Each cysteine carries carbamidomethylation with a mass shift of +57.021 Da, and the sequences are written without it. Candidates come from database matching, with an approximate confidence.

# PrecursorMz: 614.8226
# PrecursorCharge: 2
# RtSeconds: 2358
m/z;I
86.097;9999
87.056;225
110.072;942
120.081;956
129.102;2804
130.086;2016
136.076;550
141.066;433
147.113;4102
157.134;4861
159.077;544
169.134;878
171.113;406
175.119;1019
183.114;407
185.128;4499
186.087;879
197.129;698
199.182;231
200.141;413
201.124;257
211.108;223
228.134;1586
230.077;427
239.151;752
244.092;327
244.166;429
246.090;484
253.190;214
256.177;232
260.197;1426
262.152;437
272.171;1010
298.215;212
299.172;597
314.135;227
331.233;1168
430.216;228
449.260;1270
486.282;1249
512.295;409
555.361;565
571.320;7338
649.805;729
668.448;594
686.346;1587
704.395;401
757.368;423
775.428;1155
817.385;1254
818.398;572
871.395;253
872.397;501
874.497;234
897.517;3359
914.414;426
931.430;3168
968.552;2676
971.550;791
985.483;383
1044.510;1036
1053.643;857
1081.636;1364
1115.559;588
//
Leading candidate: IAINMDPTTPR
Confidence: 0.99
Other contenders: none close
Mods: none; Chemical formula: C52H89N15O17S; Mass error: +2.0 ppm; Explained intensity: 50%; Bond coverage: 8 of 10; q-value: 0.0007; Neutral mass: 1227.631 Da
Peak annotations: imm L/I (86.097), imm N (87.056), a(2) (157.134), y(1) (175.119), b(2) (185.128), int. IN-CO (200.141), int. IN (228.134), int. NM (246.090), y(2) (272.171), b(3) (298.215), int. AIN (299.172), int. DPT (314.135), y(5) (571.320), y(6) (686.346), y(7) (817.385), y(8)-NH3 (914.414), y(8) (931.430), y(9) (1044.510), y(10) (1115.559)
Probably mixed in: VRISVLNDALK, charge 2, m/z 614.38; its peaks: y(1) (147.113), b(2) (256.177), y(2) (260.197), y(3) (331.233), b(5) (555.361), b(6) (668.448), b(8) (897.517), b(9) (968.552), b(10) (1081.636)

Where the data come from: Proteolysis was carried out with trypsin. The instrument was Q Exactive HF.